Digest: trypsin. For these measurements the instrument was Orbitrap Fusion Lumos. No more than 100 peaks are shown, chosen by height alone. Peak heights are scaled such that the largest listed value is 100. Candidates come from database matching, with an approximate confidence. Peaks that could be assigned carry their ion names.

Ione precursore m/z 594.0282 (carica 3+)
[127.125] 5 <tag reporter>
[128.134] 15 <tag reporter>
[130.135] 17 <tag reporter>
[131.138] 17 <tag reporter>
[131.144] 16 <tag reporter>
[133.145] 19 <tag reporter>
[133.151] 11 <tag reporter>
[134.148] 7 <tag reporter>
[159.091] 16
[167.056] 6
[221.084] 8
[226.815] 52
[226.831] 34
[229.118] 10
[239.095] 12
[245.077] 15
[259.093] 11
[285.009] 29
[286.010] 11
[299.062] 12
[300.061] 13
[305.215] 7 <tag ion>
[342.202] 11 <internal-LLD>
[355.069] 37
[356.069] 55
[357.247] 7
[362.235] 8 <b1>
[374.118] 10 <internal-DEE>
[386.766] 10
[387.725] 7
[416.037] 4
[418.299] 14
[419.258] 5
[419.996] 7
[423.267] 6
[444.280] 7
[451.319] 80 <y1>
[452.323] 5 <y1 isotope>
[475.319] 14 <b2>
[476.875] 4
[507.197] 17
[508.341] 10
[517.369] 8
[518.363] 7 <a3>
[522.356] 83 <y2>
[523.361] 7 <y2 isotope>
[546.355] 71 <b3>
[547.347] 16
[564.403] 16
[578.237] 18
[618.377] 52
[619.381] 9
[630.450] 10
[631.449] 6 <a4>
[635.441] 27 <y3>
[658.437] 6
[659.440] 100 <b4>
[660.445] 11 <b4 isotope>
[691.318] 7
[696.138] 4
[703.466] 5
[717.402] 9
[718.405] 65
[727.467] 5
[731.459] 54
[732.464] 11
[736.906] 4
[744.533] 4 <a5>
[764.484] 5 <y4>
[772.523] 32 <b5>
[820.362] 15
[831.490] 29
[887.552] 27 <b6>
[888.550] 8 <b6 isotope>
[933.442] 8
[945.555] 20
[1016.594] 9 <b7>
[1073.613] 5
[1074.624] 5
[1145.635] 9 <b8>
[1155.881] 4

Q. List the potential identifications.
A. [TMTpro]-GLALLDEELAK[TMTpro]
Posterior probability: 99%
Next best: none close

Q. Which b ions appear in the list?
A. b1, b2, b3, b4, b5, b6, b7 and b8.

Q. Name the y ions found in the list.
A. y1, y2, y3 and y4.

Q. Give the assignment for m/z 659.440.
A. m/z 659.440 is identified as b4, representing the first 4 residues (GLAL), charge 1+.

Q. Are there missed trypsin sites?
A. No missed sites.